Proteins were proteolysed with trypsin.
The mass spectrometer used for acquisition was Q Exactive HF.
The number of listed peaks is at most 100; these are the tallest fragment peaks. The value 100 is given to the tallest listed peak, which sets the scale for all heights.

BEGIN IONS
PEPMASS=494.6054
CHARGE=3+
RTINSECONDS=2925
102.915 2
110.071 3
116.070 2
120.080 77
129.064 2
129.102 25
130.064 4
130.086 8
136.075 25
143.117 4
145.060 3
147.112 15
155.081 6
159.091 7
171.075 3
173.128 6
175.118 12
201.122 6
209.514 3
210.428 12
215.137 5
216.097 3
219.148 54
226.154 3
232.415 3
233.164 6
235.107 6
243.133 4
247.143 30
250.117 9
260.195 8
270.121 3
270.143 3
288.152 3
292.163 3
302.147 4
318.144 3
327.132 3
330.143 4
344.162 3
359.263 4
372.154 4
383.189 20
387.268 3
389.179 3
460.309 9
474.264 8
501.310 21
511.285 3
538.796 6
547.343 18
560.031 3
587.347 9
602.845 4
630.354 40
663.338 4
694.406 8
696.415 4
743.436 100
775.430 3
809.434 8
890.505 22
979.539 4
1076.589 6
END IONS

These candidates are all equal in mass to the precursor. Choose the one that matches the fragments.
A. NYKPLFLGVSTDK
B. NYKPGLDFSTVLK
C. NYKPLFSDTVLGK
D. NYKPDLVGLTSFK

Chosen: B (NYKPGLDFSTVLK).

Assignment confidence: 99%
Assigned peaks:
- 120.080: imm(F)
- 129.102: y1-H2O
- 130.086: y1-NH3
- 136.075: imm(Y)
- 147.112: y1
- 250.117: a2
- 260.195: y2
- 270.143: internal STV-H2O
- 288.152: internal STV
- 359.263: y3
- 383.189: internal PGLD
- 389.179: b3-NH3
- 460.309: y4
- 538.796: y10++
- 547.343: y5
- 602.845: y11++
- 694.406: y6
- 809.434: y7
- 979.539: y9
- 1076.589: y10